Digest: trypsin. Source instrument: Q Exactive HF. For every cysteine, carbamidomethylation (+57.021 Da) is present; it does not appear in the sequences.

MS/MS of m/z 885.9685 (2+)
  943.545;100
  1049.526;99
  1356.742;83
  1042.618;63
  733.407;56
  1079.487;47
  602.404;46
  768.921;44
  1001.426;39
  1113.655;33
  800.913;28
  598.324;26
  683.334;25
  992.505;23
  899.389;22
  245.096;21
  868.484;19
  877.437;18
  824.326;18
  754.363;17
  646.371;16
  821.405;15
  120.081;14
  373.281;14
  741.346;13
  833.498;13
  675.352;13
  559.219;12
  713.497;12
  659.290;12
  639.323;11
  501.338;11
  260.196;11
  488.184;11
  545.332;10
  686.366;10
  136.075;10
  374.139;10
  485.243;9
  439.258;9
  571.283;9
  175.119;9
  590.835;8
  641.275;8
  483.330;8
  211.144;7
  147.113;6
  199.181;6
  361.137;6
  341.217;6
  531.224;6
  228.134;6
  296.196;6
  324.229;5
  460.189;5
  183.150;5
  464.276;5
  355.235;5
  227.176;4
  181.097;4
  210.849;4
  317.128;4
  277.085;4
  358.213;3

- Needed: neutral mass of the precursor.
  The m/z less the proton mass (1.00728), all multiplied by 2, is 1769.922 Da.

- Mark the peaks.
  147.11 (y1) | 260.20 (y2) | 373.28 (y3) | 501.34 (y4) | 713.50 (y6) | 943.55 (y8) | 1042.62 (y9) | 1113.66 (y10) | 1356.74 (y12) | 800.91 (y14++) | 483.33 (y4-H2O) | 768.92 (y14-CH4SO++) | 341.22 (int LVQ) | 355.24 (int QLI) | 374.14 (int PM[Oxidation]E) | 488.18 (int PM[Oxidation]EN) | 559.22 (int PM[Oxidation]ENA)

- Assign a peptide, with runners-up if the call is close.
  AVPM[Oxidation]ENAVDDLVQLIK
Posterior probability: 99%

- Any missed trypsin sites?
  None were missed.

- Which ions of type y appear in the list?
  y1, y2, y3, y4, y6, y8, y9, y10, y12 and y14.

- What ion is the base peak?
  The identity of the m/z 943.545 peak is y8: the last 8 residues (DDLVQLIK), charge 1+.

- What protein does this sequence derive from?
  4-hydroxy-3-methylbut-2-en-1-yl diphosphate synthase (ferredoxin), chloroplastic (PPAR00522_LOCUS323, A0A7S0ULX5, Polytomella parva), residues 676 to 691.